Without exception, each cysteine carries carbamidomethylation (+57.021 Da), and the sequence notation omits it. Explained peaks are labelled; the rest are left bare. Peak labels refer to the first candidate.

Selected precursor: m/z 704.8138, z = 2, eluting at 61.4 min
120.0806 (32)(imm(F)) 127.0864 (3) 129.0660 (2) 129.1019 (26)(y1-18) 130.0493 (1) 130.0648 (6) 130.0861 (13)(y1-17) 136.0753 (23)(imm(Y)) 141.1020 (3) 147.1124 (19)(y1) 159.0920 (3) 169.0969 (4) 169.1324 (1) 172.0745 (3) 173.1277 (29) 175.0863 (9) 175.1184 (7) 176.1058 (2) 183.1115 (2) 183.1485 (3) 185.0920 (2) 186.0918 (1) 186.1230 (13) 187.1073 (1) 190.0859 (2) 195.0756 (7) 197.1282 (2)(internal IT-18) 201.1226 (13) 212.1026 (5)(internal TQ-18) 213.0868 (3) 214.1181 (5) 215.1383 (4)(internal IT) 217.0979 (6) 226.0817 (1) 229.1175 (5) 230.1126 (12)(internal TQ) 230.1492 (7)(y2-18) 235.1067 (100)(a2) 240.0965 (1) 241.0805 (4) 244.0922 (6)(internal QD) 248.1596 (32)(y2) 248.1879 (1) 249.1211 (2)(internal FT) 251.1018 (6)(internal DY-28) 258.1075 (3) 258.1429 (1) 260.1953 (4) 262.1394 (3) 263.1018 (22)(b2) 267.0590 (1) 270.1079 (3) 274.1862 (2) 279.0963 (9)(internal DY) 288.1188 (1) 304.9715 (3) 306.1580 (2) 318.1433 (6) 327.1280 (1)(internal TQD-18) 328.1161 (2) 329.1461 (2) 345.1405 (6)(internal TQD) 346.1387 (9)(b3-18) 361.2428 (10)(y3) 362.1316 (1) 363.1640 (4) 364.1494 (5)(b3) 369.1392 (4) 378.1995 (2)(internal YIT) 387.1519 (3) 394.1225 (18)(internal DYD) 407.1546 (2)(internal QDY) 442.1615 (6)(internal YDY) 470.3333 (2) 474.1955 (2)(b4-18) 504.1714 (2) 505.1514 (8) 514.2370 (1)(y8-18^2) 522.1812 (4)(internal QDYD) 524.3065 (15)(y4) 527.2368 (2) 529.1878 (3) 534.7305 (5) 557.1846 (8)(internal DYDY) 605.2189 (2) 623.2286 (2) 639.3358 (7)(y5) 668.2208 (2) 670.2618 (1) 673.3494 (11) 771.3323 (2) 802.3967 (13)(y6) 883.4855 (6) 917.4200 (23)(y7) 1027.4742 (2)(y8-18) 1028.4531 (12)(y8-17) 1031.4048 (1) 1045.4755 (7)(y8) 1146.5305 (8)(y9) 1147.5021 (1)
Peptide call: DFTQDYDYITK
Confidence: 0.99
Could also be: none found
Formula: C64H89N13O23
Calculated mass: 1407.6194 Da
Matched intensity: 67%
Cleavages seen: 9 of 10
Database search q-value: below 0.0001
From protein: Synaptonemal complex protein 2 (Sycp2, Q9CUU3)
Protein positions: 1104-1114
Protein's organism: Mus musculus
Neutral mass: 1407.613 Da
Order taken from the database: D1-F2

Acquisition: The specimen is from Mus musculus. Sample details: material: male germ cells; fraction: fraction 1. The proteins underwent trypsin digestion. Tandem mass spectra were obtained on Q Exactive HF by means of HCD fragmentation.